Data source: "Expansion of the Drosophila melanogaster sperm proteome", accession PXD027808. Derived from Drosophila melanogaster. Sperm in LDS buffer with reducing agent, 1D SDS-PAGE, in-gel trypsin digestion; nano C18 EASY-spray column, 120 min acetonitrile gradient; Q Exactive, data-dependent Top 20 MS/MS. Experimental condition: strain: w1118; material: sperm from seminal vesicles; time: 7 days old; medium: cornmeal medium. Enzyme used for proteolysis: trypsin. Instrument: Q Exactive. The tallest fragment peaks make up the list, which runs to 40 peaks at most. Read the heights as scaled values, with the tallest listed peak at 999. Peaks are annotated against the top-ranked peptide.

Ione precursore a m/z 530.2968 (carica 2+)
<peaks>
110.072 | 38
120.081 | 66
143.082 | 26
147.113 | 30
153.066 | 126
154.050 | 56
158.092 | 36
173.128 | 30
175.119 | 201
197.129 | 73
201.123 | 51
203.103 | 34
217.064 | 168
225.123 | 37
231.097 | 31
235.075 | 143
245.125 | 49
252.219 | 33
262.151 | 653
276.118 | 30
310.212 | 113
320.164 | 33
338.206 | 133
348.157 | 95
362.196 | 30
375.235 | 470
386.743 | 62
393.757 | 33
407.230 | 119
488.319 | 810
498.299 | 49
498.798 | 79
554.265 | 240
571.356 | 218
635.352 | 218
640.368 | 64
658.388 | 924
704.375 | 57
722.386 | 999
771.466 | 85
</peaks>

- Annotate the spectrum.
  175.119 [y1 +R], 262.151 [y2 +S], 375.235 [y3 +I], 488.319 [y4 +L], 635.352 [y5 +M[+15.9949]], 722.386 [y6 +S], 225.123 [b2 +[-17.0265]-QL], 338.206 [b3 +I], 158.092 [y1-17], 245.125 [y2-17], 571.356 [y5-64], 658.388 [y6-64], 704.375 [y6-18], 771.466 [y7-64], 407.230 [b4-18], 554.265 [b5-18], 197.129 [a2], 310.212 [a3], 498.299 [prec-64^2+], 173.128 [internal-IS-28], 201.123 [internal-IS], 217.064 [internal-SM[+15.9949]-18], 235.075 [internal-SM[+15.9949]], 348.157 [internal-ISM[+15.9949]]

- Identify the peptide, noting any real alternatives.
  [-17.0265]-QLISM[+15.9949]LISR 0.99

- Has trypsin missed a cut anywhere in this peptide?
  None.

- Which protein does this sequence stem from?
  Dynein axonemal heavy chain 7 (Dhc36C, A0A6H2EJG3), residues 1770 to 1778.

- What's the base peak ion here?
  The ion observed at m/z 722.386 is y6. It represents the last 6 residues (SMLISR), charge 1+.

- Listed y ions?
  y1, y2, y3, y4, y5 and y6.